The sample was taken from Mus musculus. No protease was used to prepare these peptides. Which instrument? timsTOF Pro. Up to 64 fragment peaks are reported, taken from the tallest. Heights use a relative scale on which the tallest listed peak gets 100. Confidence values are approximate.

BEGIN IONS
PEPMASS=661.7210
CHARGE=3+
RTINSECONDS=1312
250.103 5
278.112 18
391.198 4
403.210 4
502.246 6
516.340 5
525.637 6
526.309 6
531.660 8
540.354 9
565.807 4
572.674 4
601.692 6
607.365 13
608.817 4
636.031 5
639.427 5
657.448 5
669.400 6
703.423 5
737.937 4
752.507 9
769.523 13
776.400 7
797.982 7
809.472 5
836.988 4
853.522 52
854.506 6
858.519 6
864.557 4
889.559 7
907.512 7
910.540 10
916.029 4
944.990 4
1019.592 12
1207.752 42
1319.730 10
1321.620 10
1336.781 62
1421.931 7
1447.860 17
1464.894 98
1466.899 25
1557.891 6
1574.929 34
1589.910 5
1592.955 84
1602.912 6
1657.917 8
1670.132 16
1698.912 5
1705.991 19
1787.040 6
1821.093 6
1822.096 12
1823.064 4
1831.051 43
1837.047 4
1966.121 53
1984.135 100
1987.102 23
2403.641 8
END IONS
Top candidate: YNIQKESTLHLVLRLR
Certainty: 0.90
Modified residues: none
Molecular formula: C89H151N27O24
Monoisotopic mass: 1982.1425 Da
Error: -0.7 ppm
Intensity explained: 47%
Backbone bonds with an ion: 6 of 15
Precursor neutral mass: 1982.141 Da
Peak annotations: y12 (1464.894), y13 (1592.955), y11 (1336.781), y14^2 (853.522), y10 (1207.752), y13-18 (1574.929), b2 (278.112), y12-17 (1447.860), y15^3 (607.365), y15^2 (910.540), y6-17 (752.507), y4-17 (540.354), b6 (776.400), y7-17 (889.559), y5-17 (639.427), b3 (391.198)